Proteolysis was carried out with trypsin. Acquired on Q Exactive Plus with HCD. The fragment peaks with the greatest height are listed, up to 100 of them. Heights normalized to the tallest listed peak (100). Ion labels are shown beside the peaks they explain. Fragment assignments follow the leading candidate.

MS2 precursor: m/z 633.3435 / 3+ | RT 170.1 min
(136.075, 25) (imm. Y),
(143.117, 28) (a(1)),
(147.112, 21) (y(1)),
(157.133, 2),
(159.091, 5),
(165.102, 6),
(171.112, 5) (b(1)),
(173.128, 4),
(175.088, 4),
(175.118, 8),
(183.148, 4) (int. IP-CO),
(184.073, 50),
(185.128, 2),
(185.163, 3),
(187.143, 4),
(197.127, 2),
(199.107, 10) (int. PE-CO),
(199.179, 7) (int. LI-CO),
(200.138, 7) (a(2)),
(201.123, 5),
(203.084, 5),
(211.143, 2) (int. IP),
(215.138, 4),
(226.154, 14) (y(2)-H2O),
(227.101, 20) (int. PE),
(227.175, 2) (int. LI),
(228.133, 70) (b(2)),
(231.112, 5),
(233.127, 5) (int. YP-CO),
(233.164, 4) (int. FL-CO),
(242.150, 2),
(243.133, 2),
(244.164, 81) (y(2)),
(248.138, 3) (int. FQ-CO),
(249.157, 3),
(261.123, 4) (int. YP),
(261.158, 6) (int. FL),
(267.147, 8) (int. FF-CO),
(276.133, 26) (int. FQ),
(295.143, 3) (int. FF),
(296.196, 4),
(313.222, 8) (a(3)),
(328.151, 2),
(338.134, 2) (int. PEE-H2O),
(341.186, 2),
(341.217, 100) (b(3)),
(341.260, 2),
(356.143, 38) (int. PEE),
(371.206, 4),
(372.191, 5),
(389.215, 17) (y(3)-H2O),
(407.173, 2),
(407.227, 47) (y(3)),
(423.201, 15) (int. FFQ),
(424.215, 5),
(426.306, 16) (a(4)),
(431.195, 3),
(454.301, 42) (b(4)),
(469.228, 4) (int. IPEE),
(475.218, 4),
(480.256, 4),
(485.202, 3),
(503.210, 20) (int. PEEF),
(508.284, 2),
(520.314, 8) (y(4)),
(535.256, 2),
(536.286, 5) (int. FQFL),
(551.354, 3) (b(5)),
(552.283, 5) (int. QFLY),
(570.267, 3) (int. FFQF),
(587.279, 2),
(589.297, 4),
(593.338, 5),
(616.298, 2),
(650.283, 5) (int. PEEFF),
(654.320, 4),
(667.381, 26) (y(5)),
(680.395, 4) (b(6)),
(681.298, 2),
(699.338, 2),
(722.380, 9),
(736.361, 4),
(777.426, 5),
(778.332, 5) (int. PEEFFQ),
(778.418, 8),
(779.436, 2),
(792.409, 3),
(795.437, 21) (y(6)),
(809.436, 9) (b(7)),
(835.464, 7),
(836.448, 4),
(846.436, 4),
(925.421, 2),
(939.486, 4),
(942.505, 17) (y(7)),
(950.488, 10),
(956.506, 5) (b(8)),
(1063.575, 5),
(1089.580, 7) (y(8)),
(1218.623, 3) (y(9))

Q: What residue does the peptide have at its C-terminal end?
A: K, lysine.

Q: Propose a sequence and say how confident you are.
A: (cam)-LGLIPEEFFQFLYPK (highly likely)

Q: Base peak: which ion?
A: For m/z 341.217, the assignment is b(3): the first 3 residues (LGL), charge 1+.

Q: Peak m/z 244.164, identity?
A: The peak at m/z 244.164 belongs to y(2), i.e. the last 2 residues (PK), charge 1+.

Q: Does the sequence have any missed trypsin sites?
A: Missed sites: 0.